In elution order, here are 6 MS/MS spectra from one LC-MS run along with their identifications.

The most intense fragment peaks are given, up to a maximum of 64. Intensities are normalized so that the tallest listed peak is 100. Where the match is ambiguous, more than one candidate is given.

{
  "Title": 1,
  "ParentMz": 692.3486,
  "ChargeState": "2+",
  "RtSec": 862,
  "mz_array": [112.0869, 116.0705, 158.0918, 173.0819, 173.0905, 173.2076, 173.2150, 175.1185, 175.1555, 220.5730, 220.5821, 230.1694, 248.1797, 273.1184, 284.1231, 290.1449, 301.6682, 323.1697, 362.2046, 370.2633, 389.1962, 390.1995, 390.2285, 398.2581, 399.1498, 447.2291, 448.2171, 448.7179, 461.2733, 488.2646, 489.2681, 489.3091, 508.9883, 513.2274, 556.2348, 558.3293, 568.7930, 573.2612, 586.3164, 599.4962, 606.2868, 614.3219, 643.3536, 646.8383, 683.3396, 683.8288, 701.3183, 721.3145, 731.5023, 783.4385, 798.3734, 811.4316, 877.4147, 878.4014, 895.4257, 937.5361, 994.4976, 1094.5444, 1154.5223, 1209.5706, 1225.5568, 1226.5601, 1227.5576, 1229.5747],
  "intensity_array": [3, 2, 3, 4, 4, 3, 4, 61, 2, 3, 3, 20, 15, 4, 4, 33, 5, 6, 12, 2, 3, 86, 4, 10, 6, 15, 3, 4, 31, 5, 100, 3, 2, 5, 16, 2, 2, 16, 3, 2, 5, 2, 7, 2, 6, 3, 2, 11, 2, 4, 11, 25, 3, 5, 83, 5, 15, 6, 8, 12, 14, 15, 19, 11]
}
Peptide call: [TMT6plex]-C[Carbamidomethyl]VPPQPGEDR (confident)
Precursor error: +0.8 ppm; Backbone bonds with an ion: 7 of 9
Assignments: y1 at 175.12, y2 at 290.14, y5 at 573.26, y6 at 701.32, y7 at 798.37, y8 at 895.43, y8^2 at 448.22, y9 at 994.50, b1 at 390.20, b2 at 489.27, b3 at 586.32, b5 at 811.43, b8 at 1094.54, b9 at 1209.57, y1-NH3 at 158.09, y2-NH3 at 273.12, y5-NH3 at 556.23, y8-H2O at 877.41, y8-NH3 at 878.40, a1 at 362.20, a2 at 461.27, a3 at 558.33, a5 at 783.44, parent-H2O^2 at 683.34, parent-NH3^2 at 683.83, int PGE at 284.12, int PPQ at 323.17, int PGED at 399.15, int PPQPGE at 606.29, imm(R-NH3) at 112.09, intact tag at 230.17

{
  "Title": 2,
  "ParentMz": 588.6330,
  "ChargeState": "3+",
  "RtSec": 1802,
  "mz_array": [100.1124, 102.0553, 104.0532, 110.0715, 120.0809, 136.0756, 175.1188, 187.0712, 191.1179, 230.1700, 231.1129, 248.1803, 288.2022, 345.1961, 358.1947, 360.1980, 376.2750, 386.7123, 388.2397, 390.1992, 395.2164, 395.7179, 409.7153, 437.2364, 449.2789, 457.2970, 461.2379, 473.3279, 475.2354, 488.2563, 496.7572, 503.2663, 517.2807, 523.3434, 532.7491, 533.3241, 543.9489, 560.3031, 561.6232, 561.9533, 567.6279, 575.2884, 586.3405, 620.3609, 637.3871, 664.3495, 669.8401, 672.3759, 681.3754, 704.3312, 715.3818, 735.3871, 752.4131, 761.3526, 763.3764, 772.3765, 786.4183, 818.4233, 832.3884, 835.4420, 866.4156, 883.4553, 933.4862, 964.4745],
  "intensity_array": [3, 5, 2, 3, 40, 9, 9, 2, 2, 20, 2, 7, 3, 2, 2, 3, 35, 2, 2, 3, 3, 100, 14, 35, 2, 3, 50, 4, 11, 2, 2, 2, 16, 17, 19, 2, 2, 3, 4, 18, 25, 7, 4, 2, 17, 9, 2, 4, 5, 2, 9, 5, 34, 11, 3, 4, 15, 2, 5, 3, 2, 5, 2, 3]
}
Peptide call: [TMT6plex]-NLQEAFAGESQANR (fairly confident)
Precursor error: -1.7 ppm; Backbone bonds with an ion: 8 of 13; Protein: Rubrerythrin family protein (DQK91_17010, A0A6P1ZDZ5); Residues: 7-20
Assignments: y1 at 175.12, y3 at 360.20, y4 at 488.26, y5 at 575.29, y6 at 704.33, y7 at 761.35, y8 at 832.39, b2 at 457.30, imm(E) at 102.06, imm(F) at 120.08, intact tag at 230.17

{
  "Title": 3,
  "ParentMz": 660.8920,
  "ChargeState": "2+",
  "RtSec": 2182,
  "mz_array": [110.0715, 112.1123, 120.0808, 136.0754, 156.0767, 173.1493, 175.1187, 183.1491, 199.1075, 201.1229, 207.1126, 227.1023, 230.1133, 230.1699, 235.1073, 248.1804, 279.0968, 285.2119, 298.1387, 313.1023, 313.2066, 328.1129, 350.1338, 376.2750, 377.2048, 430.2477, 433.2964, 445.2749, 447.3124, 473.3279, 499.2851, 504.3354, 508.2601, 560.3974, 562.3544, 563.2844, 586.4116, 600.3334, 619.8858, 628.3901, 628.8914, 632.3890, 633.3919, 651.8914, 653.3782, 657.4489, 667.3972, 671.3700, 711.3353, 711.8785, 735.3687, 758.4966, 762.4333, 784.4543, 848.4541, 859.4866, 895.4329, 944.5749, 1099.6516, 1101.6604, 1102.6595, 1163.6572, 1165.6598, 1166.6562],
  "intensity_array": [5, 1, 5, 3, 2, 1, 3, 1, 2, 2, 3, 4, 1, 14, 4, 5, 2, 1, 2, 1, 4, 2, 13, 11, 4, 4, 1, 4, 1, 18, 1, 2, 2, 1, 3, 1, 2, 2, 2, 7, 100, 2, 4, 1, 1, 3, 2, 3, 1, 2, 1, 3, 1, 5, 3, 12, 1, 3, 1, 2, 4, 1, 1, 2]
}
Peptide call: [TMT6plex]-M[Oxidation]WTALPK[TMT6plex] (confident)
Precursor error: +1.3 ppm; Backbone bonds with an ion: 6 of 6
Assignments: y1 at 376.28, y2 at 473.33, y3 at 586.41, y4 at 657.45, y5 at 758.50, y6 at 944.57, b1 at 377.20, b2 at 563.28, b4 at 735.37, b5 at 848.45, b2-CH4SO at 499.29, b3-CH4SO at 600.33, b4-CH4SO at 671.37, b5-CH4SO at 784.45, parent-CH4SO^2 at 628.89, parent-H2O^2 at 651.89, intact tag at 230.17

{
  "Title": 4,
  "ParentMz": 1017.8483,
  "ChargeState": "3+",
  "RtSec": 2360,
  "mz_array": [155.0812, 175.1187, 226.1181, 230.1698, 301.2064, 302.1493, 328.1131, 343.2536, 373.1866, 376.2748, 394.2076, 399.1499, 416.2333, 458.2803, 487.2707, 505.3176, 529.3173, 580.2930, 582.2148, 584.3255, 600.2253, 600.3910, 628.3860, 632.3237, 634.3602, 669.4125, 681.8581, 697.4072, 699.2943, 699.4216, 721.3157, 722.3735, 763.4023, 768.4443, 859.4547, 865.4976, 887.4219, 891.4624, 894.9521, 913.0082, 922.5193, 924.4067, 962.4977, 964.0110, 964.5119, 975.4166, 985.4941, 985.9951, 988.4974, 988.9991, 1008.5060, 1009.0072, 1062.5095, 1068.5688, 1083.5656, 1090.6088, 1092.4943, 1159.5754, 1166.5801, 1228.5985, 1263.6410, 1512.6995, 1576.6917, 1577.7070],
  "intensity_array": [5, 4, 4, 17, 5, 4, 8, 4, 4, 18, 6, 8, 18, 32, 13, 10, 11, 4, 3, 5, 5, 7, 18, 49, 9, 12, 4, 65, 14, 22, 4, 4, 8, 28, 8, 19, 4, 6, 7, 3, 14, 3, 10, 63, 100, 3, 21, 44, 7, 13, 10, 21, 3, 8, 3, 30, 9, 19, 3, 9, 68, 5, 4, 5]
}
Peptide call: [TMT6plex]-AGEPIPAGPAPDDASNVPGFAQEEEK[TMT6plex] (confident)
Precursor error: -0.3 ppm; Backbone bonds with an ion: 16 of 25; Protein: ATP-dependent protease ATPase subunit HslU (hslU, A0A6P1ZLK7); Residues: 160-185
Assignments: y1 at 376.27, y2 at 505.32, y3 at 634.36, y4 at 763.40, y5 at 891.46, y6 at 962.50, y8 at 1166.58, y9 at 1263.64, y9^2 at 632.32, y10^2 at 681.86, b1 at 301.21, b3 at 487.27, b4 at 584.33, b5 at 697.41, b7 at 865.50, b8 at 922.52, b10 at 1090.61, a5 at 669.41, int PAG at 226.12, int PGF at 302.15, int PDD at 328.11, int PGFA at 373.19, int PAGPA at 394.21, int APDD at 399.15, int PDDASN at 600.23, intact tag at 230.17

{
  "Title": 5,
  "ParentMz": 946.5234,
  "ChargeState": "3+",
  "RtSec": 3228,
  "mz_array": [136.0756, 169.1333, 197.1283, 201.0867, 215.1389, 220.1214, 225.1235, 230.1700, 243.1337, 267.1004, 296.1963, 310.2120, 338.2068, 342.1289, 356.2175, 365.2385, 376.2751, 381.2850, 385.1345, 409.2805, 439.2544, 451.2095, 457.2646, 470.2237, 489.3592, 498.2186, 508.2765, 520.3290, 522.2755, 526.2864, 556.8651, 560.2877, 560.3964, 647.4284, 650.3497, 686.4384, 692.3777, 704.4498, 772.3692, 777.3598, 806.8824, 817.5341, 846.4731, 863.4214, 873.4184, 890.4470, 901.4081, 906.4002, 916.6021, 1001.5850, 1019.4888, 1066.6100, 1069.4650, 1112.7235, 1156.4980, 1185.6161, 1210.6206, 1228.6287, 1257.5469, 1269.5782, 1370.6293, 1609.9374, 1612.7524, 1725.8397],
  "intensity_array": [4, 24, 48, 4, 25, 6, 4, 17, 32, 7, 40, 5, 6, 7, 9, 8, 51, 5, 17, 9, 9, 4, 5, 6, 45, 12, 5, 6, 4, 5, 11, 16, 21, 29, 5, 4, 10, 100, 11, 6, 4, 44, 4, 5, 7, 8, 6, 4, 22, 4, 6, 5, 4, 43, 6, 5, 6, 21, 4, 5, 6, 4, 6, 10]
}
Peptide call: [TMT6plex]-ELLTSYEYPGDDIPVVLGSALK[TMT6plex] (confident)
Precursor error: -1.1 ppm; Backbone bonds with an ion: 10 of 21; Protein: Elongation factor Tu (tuf, A0ABX6NCX7); Residues: 156-177
Assignments: y1 at 376.28, y2 at 489.36, y3 at 560.40, y4 at 647.43, y5 at 704.45, y6 at 817.53, y7 at 916.60, y9 at 1112.72, y9^2 at 556.87, y14 at 1609.94, b8 at 1228.63, b12 at 1612.75, b13 at 1725.84, b8-H2O at 1210.62, int PV-CO at 169.13, int PV at 197.13, int LT at 215.14, int PVV at 296.20, int IPV at 310.21, int PGDD at 385.13, int IPVV at 409.28, int PGDDI at 498.22, imm(Y) at 136.08, intact tag at 230.17

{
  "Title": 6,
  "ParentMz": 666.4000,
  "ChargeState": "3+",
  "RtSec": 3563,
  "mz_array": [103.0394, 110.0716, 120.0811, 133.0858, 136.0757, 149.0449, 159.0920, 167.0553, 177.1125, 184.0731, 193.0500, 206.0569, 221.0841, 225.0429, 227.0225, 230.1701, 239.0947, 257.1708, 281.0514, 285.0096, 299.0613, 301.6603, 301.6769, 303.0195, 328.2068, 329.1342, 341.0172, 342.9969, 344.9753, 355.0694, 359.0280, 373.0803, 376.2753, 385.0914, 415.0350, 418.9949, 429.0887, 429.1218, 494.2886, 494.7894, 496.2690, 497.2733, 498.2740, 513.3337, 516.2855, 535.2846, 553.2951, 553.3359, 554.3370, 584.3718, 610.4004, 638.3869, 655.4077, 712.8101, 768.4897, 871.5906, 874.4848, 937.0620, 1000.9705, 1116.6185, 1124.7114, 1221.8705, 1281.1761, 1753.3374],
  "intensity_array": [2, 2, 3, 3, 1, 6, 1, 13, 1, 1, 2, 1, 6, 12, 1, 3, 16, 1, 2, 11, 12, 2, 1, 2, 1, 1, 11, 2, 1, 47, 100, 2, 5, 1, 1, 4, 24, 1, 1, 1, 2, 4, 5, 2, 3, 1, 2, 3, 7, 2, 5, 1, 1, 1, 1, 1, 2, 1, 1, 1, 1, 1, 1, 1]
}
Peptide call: [TMT6plex]-FTPDALLEILAAHK[TMT6plex] (fairly confident)
Precursor error: +0.9 ppm; Backbone bonds with an ion: 7 of 13; Protein: Acyl-CoA synthetase (E8L03_16655, A0ABX6NL35); Residues: 275-288
Assignments: y1 at 376.28, y2 at 513.33, y2^2 at 257.17, y3 at 584.37, y4 at 655.41, y4^2 at 328.21, y5 at 768.49, b6 at 874.48, b8 at 1116.62, y4-NH3 at 638.39, imm(H) at 110.07, imm(F) at 120.08, intact tag at 230.17

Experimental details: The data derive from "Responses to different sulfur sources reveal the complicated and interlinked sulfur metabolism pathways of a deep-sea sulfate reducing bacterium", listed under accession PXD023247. The sample originates from Oceanidesulfovibrio marinus. Recorded for this sample: run type: fraction series; strain: CS1; material: cells. Proteins were subjected to digestion with trypsin. Instrument used: Q Exactive Plus. Fragmentation used: HCD.